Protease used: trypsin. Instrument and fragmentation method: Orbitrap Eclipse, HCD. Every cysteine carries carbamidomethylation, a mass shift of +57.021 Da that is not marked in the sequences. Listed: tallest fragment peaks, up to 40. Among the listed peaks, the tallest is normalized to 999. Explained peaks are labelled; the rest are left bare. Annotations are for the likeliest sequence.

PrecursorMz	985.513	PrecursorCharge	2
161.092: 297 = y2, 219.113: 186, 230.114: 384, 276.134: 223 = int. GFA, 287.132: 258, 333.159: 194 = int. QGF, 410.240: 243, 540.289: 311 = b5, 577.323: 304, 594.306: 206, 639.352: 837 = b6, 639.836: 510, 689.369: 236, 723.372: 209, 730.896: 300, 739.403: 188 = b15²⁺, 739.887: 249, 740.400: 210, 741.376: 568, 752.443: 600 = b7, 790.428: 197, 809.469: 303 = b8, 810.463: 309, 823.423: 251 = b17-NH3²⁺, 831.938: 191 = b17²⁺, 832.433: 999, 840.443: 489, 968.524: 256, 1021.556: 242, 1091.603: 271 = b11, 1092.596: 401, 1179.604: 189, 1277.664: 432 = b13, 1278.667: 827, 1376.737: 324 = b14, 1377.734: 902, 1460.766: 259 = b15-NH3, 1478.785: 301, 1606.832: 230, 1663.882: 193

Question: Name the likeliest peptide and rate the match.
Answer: VVGFHVLGPNAGEVTQGFAA - 99%